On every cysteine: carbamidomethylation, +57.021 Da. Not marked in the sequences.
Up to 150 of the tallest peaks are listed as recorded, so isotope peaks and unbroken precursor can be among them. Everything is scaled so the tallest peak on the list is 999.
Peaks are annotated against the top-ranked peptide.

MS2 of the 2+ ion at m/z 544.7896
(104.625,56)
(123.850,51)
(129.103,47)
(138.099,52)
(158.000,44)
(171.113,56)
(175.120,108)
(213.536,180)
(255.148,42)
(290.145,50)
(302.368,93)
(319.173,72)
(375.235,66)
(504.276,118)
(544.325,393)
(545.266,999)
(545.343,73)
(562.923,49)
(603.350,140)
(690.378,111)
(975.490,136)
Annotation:
y5+ 603.350
y9+ 975.490
y4+ 504.276
y6+ 690.378
y1+ 175.120
y3+ 375.235
b2+ 171.113
Interpretation: LGNNSVESLR (99%)
Precursor mass error: +2.3 ppm
Bond coverage: 7 of 9
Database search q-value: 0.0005
From protein: Vacuolar cation-transporting ATPase YPK9 (YPK9, Q12697)
Measured neutral mass: 1087.565 Da

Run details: Taxon: Saccharomyces cerevisiae. Sample conditions: material: isolated mitochondria; extract: digitonin-solubilised protein complexes, blue native gel slice; fraction: gel slice 113. The peptides result from digestion with trypsin. MS/MS acquired on Orbitrap Exploris 480.